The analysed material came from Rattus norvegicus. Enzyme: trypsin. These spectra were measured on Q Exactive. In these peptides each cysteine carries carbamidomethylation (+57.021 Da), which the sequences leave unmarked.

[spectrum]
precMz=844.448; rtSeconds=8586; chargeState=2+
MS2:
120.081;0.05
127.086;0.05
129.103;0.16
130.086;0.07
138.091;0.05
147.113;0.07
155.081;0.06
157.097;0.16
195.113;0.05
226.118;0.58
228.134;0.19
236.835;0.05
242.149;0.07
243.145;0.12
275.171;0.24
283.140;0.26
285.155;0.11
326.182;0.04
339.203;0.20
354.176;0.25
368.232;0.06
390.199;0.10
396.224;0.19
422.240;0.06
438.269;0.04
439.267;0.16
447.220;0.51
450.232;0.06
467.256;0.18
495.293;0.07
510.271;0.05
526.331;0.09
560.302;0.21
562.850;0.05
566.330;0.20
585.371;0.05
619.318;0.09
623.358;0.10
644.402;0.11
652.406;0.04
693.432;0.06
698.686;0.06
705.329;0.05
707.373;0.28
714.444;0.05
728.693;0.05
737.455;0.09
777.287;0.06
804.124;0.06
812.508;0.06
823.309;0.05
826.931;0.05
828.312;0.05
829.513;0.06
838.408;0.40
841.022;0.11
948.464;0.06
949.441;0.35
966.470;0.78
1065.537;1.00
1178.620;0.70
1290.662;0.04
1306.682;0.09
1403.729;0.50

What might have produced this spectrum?
- [Carbamyl]-LAGPQLVQMFIGDGAK (85%)
- other (15%)

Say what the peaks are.
1065.537 y10+
966.470 y9+
1178.620 y11+
226.118 int. PQ
447.220 y5+
1403.729 y13+
838.408 y8+
949.441 y9-NH3+
707.373 y7+
283.140 int. GPQ
354.176 int. AGPQ
275.171 y3+
560.302 y6+
566.330 int. PQLVQ
339.203 int. PQL
396.224 int. GPQL
228.134 b2+
157.097 b1+
129.103 a1+
285.155 b3+
390.199 y4+
623.358 b6+
1306.682 y12+
242.149 int. QL
130.086 y1-NH3+
147.113 y1+
155.081 int. GP
948.464 y9-H2O+
127.086 int. GP-CO
510.271 b5+
120.081 Imm-F
438.269 int. PQLV

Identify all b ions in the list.
b1, b2, b3, b5 and b6.